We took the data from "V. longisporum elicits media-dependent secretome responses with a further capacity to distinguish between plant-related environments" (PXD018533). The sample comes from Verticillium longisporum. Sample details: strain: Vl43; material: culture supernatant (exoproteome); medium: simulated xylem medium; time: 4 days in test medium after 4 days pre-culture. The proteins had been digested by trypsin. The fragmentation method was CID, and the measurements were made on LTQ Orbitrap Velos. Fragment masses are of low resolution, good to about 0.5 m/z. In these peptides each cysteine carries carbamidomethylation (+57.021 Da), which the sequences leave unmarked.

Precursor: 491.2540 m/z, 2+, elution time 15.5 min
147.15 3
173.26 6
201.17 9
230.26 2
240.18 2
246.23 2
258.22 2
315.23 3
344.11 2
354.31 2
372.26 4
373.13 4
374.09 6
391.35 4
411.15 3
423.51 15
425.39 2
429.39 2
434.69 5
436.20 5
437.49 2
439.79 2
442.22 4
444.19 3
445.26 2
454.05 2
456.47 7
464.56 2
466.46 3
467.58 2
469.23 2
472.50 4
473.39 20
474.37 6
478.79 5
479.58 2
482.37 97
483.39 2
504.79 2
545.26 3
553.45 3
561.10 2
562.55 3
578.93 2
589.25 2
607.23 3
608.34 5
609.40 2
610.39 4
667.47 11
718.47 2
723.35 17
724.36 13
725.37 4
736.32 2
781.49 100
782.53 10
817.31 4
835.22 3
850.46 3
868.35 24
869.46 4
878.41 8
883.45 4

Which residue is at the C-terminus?
Lysine, i.e. K.

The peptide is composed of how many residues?
11 residues in total.

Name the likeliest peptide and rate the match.
LSGGGGSGYVK - 99%

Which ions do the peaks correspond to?
y1+ 147.15
a2+ 173.26
b2+ 201.17
y2+ 246.23
b3+ 258.22
b4+ 315.23
b5+ 372.26
y4+ 466.46
p-H2O++ 482.37
y5+ 553.45
y6+ 610.39
y7+ 667.47
y9+ 781.49
y9+ isotope 782.53
y10-H2O+ 850.46
y10+ 868.35
y10+ isotope 869.46

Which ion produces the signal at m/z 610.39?
That's y6+ at m/z 610.39, in other words the last 6 residues (GSGYVK), charge 1+.

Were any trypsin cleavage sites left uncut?
No.